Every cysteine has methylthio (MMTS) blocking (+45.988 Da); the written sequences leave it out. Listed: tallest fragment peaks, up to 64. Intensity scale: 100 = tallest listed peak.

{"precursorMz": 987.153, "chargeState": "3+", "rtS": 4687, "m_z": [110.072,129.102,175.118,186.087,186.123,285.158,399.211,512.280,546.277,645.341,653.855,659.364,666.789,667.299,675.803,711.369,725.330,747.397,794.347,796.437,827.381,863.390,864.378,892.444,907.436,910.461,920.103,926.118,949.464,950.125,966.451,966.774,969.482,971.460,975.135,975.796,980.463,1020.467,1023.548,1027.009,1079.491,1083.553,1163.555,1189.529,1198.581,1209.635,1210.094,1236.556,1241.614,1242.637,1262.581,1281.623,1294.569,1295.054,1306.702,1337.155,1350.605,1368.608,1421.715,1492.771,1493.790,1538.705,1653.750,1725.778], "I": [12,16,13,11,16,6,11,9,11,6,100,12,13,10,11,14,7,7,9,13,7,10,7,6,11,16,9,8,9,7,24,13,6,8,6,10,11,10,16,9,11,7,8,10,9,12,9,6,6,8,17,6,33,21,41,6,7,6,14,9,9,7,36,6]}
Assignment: IAQNDHDLGDTSTVADPSVINHLFSHR (confidence 0.99)
Modified residues: none; Chemical formula: C126H195N39O44; Calculated mass: 2958.4220 Da; Backbone bonds with an ion: 15 of 26; Organism: Rattus norvegicus; Observed mass: 2958.437 Da; Order taken from the database: I1-D7, G9-D10, T11-T13, S18-V19, S25-H26
Assignments:
| m/z | ion |
|---|---|
| 653.855 | y(11)++ |
| 1306.702 | y(11)+ |
| 1653.750 | b(16)+ |
| 1023.548 | y(8)+ |
| 910.461 | y(7)+ |
| 1421.715 | y(12)+ |
| 711.369 | y(12)++ |
| 796.437 | y(6)+ |
| 175.118 | y(1)+ |
| 659.364 | y(5)+ |
| 110.072 | Imm-H |
| 1209.635 | y(10)+ |
| 1079.491 | b(10)+ |
| 546.277 | y(4)+ |
| 399.211 | y(3)+ |
| 675.803 | b(13)-H2O++ |
| 907.436 | b(8)+ |
| 1198.581 | b(23)-H2O++ |
| 794.347 | b(7)+ |
| 1027.009 | y(19)++ |
| 1492.771 | y(13)+ |
| 512.280 | y(8)++ |
| 725.330 | b(14)-H2O++ |
| 827.381 | b(16)++ |
| 1350.605 | b(13)-H2O+ |
| 1538.705 | b(15)+ |
| 1083.553 | y(20)++ |
| 892.444 | y(7)-H2O+ |
| 1368.608 | b(13)+ |
| 645.341 | y(11)-NH3++ |

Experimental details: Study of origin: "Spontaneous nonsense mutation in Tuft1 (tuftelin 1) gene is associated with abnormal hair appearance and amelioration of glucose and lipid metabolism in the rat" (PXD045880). The sample was obtained from Rattus norvegicus. The study asks how a spontaneous nonsense mutation in the Tuft1 gene, found in the BXH6 recombinant inbred rat strain, affects glucose and lipid metabolism. Liver proteomes of four wild-type and four Tuft1 mutant BXH6 rats were compared by label-free DDA proteomics. Sample details: strain: BXH6 recombinant inbred; material: liver; genotype: Tuft1 nonsense mutant. Proteins were proteolysed with trypsin. MS instrument: Orbitrap Exploris 480 | fragmentation: HCD.